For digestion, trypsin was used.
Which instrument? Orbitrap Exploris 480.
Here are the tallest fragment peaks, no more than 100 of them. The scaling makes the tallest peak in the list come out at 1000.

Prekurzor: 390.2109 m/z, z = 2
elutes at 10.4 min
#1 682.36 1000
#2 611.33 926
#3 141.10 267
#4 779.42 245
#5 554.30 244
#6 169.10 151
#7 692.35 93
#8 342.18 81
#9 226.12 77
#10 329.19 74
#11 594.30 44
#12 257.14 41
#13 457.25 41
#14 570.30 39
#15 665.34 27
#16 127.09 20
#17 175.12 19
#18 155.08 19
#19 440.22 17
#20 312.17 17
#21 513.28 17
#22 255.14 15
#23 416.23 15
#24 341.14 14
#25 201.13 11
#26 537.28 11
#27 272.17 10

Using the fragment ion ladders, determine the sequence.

The precursor at m/z 390.2109, charge 2+, has a neutral mass of 778.407 Da.

y ladder as read from the C-terminus, with water plus a proton (19.018) as the base:
y1 175.12: +156.10 = R
y2 272.17: +97.05 = P
y3 329.19: +57.02 = G
y4 457.25: +128.06 = Q
y5 554.30: +97.05 = P
y6 611.33: +57.03 = G
y7 682.36: +71.03 = A
From the last y ion to the intact peptide (MH+): 97.05 = P

Reading from the N-terminal end, the b series starts at a proton (1.007):
b2 169.10: +168.09 = a gap, perhaps A + P
b3 226.12: +57.02 = G

The peptide PAGPQGPR is the match, with a theoretical mass of 778.409 Da.

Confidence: confident
Labelled peaks:
  682.36 y7
  611.33 y6
  141.10 a2
  779.42 precursor
  554.30 y5
  169.10 b2
  226.12 b3
  329.19 y3
  594.30 y6-NH3
  457.25 y4
  665.34 y7-NH3
  127.09 int. GP-CO
  175.12 y1
  155.08 int. GP
  440.22 y4-NH3
  312.17 y3-NH3
  255.14 y2-NH3
  537.28 y5-NH3
  272.17 y2